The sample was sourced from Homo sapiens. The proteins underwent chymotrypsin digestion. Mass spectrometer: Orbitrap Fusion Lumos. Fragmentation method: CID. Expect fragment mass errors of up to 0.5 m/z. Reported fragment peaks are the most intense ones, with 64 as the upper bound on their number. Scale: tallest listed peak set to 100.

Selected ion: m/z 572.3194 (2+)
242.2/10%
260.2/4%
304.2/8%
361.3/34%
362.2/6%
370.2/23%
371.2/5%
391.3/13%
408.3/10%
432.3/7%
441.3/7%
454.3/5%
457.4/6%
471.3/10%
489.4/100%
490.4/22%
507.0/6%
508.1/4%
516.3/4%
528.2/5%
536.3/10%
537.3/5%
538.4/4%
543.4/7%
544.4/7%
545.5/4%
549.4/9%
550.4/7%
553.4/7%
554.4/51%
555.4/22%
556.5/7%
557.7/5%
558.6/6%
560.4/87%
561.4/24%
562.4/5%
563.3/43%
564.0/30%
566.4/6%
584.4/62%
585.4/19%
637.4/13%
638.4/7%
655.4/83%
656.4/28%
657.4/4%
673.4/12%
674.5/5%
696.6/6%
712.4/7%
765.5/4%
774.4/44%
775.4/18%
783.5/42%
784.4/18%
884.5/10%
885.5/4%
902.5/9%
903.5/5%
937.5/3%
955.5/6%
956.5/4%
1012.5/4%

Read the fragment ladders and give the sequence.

For the precursor at m/z 572.3194 in charge state 2+, the neutral mass is 1142.624 Da.

y ions: C-terminus first, starting mass water plus a proton (19.018):
y? 260.2: +241.2 = a gap, perhaps K/Q + L/I
y? 361.3: +101.1 = T
y? 432.3: +71.0 = A
y? 489.4: +57.1 = G
y? 560.4: +71.0 = A
y? 673.4: +113.0 = L/I
y? 774.4: +101.0 = T
y? 902.5: +128.1 = K/Q
From the final y ion to the whole peptide (MH+): 241.1 = a gap, perhaps K/Q + L/I

Start at 1.007 (a proton) and follow the b series from the N-terminus:
b? 242.2: +241.2 = a gap, perhaps K/Q + L/I
b? 370.2: +128.0 = K/Q
b? 471.3: +101.1 = T
b? 584.4: +113.1 = L/I
b? 655.4: +71.0 = A
b? 712.4: +57.0 = G
b? 783.5: +71.1 = A
b? 884.5: +101.0 = T
b? 955.5: +71.0 = A
b? 1012.5: +57.0 = G
Delta (MH+ - H2O - last b): 113.1 = L/I

These singly charged ions give only part of the sequence: {241.2}(K/Q)TLAGATAGL. Any L could be I.

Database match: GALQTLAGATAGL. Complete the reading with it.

Gap 241.2 -> GAL (241.143)
Calculated mass 1142.630 Da; observed 1142.624 Da.

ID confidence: 99%
Peaks accounted for: {"242.2": "b3", "260.2": "y3", "361.3": "y4", "362.2": "y4 13C", "370.2": "b4", "371.2": "b4 13C", "432.3": "y5", "454.3": "b5-NH3", "471.3": "b5", "489.4": "y6", "490.4": "y6 13C", "560.4": "y7", "561.4": "y7 13C", "563.3": "precursor-H2O++", "566.4": "b6-H2O", "584.4": "b6", "585.4": "b6 13C", "637.4": "b7-H2O", "655.4": "b7", "656.4": "b7 13C", "673.4": "y8", "674.5": "y8 13C", "712.4": "b8", "765.5": "b9-H2O", "774.4": "y9", "775.4": "y9 13C", "783.5": "b9", "784.4": "b9 13C", "884.5": "b10", "902.5": "y10", "903.5": "y10 13C", "937.5": "b11-H2O", "955.5": "b11", "956.5": "b11 13C", "1012.5": "b12"}